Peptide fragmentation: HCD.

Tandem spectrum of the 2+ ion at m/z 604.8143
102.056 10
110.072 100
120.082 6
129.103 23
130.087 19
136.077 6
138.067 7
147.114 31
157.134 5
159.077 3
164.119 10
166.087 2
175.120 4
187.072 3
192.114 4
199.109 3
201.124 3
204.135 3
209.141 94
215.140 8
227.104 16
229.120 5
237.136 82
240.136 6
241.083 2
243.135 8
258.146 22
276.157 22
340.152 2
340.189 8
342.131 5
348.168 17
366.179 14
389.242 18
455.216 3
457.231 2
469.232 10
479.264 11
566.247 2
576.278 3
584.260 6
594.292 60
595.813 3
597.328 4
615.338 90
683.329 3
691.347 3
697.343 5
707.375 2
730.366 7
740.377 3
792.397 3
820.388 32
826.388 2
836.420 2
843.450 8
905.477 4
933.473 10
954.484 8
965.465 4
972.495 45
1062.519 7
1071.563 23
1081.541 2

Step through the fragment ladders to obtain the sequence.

The neutral mass calculated from the precursor m/z 604.8143 and charge 2+ is 1207.614 Da.

y ladder as read from the C-terminus, with water plus a proton (19.018) as the base:
y1 147.114: +128.096 = K
y2 276.157: +129.043 = maybe E
y3 389.242: +113.085 = L/I
y5 615.338: +226.096 = possibly E + P (order not shown)
y6 730.366: +115.028 = D
y7 843.450: +113.084 = L/I
y8 972.495: +129.045 = E
y9 1071.563: +99.068 = V
Intact peptide (MH+) less the final y ion: 137.06 = H

With a proton (1.007) as the starting point, the b ladder from the N-terminus reads:
b2 237.136: +236.129 = possibly H + V (order not shown)
b3 366.179: +129.043 = E
b4 479.264: +113.085 = L/I
b5 594.292: +115.028 = D
b6 691.347: +97.055 = P
b7 820.388: +129.041 = E
b8 933.473: +113.085 = L/I
b9 1062.519: +129.046 = maybe E
Whole peptide (MH+, less water) minus the last b ion: 128.09 = K

Reading, N- to C-terminus: HVELDPEL{129.046}K (unresolved stretches are given as masses). L stands for leucine or isoleucine, which have the same mass.

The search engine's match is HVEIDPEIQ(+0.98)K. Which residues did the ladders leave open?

Gap 129.046 -> Q(+0.98) (129.043)
Whole peptide: calculated 1207.608 Da, measured 1207.614.

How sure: 0.99
Peak annotations:
Imm-E	102.056
Imm-H	110.072
y1-18	129.103
y1-17	130.087
y1	147.114
internal PE-28	199.109
internal VE-28	201.124
a2	209.141
internal EI-28	215.140
internal PE	227.104
internal VE	229.120
b2	237.136
internal EI	243.135
y2-18	258.146
y2	276.157
internal PEI	340.189
internal DPE	342.131
b3-18	348.168
b3	366.179
y3	389.242
internal EIDP	455.216
internal VEID	457.231
internal PEIQ(+0.98)	469.232
b4	479.264
b5-18	576.278
b5	594.292
p-18^2	595.813
y5-18	597.328
y5	615.338
b6	691.347
y6	730.366
a7	792.397
b7	820.388
y7	843.450
a8	905.477
b8	933.473
y8-18	954.484
y8	972.495
b9	1062.519
y9	1071.563